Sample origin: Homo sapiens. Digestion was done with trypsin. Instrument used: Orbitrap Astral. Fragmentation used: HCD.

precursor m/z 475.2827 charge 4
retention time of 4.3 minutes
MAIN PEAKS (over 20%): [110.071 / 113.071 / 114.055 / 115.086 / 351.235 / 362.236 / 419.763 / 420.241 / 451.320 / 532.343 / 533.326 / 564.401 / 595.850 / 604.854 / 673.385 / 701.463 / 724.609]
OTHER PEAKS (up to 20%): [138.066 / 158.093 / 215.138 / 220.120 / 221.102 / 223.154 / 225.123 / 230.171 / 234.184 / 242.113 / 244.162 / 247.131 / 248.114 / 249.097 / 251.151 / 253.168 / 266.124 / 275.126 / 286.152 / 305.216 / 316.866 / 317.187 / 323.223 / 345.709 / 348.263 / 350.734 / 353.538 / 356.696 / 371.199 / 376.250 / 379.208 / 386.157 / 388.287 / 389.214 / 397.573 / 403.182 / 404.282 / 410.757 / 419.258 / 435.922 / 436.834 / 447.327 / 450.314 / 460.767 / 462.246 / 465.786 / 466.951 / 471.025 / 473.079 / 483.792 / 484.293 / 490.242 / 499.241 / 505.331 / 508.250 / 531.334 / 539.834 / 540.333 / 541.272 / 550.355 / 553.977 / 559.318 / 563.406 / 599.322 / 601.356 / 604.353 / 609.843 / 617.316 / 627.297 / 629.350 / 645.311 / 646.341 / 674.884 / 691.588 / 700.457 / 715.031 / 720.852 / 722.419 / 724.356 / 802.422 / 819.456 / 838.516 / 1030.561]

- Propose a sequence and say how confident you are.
  1) [TMTpro]-DLR[Deamidated]EIQHHLK[TMTpro] | 90%

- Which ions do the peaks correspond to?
  110.071: H immonium, 223.154: int. HL-CO, 247.131: int. HH-CO, 251.151: int. HL, 266.124: int. QH, 275.126: int. HH, 305.216: whole tag, 345.709: b3²⁺, 351.235: y3²⁺, 379.208: int. IQH, 403.182: int. QHH, 419.763: y4²⁺, 420.241: b1, 451.320: y1, 471.025: parent-NH3⁴⁺, 483.792: y5²⁺, 505.331: a2, 508.250: int. EIQH, 533.326: b2, 540.333: y6²⁺, 564.401: y2, 595.850: y7-H2O²⁺, 599.322: b7²⁺, 604.854: y7²⁺, 673.385: b3-NH3, 674.884: y8-NH3²⁺, 701.463: y3, 802.422: b4-NH3, 819.456: b4, 838.516: y4

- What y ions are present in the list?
  y1, y2, y3, y4, y5, y6 and y7.

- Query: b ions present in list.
  b1, b2, b3, b4 and b7.